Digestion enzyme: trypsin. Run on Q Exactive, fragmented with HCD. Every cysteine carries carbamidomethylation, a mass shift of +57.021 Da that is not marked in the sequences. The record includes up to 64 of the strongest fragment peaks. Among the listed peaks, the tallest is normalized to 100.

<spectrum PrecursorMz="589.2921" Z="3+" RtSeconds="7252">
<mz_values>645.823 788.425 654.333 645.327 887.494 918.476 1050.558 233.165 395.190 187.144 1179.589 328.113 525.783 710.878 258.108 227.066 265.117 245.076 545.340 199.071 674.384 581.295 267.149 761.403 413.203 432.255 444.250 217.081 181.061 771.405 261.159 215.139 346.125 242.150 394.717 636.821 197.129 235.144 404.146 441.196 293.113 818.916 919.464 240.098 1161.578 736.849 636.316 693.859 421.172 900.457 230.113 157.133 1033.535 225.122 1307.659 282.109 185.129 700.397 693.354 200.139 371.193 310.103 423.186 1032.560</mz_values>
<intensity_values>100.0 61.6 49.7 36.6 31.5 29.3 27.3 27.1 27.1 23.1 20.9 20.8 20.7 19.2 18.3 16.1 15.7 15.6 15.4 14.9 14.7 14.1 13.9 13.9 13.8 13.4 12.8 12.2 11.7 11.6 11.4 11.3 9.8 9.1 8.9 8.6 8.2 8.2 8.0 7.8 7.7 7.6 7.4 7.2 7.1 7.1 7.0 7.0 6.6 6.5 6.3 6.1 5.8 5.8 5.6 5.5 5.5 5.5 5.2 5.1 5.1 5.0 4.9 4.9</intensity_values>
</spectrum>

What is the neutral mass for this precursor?
Applying (m/z − 1.00728) × 3 yields 1764.854 Da.

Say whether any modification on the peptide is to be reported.
No, there is none to report.

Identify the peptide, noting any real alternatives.
EDTLQEYVNELREK
Confidence: confident

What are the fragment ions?
187.14 is int. TL-CO, 197.13 is int. TL-H2O, 215.14 is int. TL, 217.08 is a_2, 227.07 is b_2-H2O, 230.11 is int. QE-CO, 240.10 is int. QE-H2O, 242.15 is int. LQ, 245.08 is b_2, 258.11 is int. QE, 265.12 is int. EY-CO, 293.11 is int. EY, 328.11 is b_3-H2O, 346.13 is b_3, 371.19 is int. LQE, 394.72 is y_6^2+, 421.17 is int. QEY, 432.26 is y_3, 441.20 is b_4-H2O, 444.25 is y_7^2+, 525.78 is y_8^2+, 545.34 is y_4, 581.30 is y_9-H2O^2+, 645.33 is y_10-H2O^2+, 645.82 is y_10-NH3^2+, 654.33 is y_10^2+, 674.38 is y_5, 710.88 is y_11^2+, 736.85 is b_12-H2O^2+, 761.40 is y_12^2+, 771.41 is y_6-NH3, 788.43 is y_6, 818.92 is y_13^2+, 887.49 is y_7, 1033.54 is y_8-NH3, 1050.56 is y_8, 1307.66 is y_10

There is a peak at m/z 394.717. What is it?
m/z 394.717 is labelled y_6^2+, which refers to the last 6 residues (NELREK), charge 2+.

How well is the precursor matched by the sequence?
The calculated m/z comes out at 589.2916, for an error of +0.8 ppm.

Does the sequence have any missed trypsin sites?
The count is 1, after R12.